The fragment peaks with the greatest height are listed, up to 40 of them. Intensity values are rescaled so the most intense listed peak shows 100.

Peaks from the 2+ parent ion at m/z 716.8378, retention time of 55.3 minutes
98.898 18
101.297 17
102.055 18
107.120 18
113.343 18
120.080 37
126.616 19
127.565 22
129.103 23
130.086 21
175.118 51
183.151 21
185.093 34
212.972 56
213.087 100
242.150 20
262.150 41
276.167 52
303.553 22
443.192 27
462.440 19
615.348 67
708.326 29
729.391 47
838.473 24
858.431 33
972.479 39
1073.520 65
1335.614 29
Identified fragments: 175.118 [y1], 276.167 [y2], 615.348 [y5], 729.391 [y6], 858.431 [y7], 972.479 [y8], 1073.520 [y9], 1335.614 [y11], 213.087 [b2], 443.192 [b4-H2O], 185.093 [a2], 708.326 [precursor-NH3 2+], 102.055 [immonium E], 120.080 [immonium F]
Top candidate: PDFTNENPLETR
How sure: 99%
Modified residues: none
Formula: C61H93N17O23
Calculated monoisotopic mass: 1431.6630 Da
Source protein: Sodium/potassium-transporting ATPase subunit alpha-1 (ATP1A1, Q08DA1)
Protein's organism: Bos taurus
Neutral mass: 1431.661 Da
Cleavage: one end was not made by the enzyme

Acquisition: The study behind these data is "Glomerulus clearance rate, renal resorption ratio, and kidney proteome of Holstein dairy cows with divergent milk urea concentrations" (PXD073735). The sample was taken from Bos taurus. Recorded for this sample: strain: German Holstein; material: kidney cortex and medulla; medium: total mixed ration, 15% crude protein. The sample was digested using trypsin. Spectra from Q Exactive HF.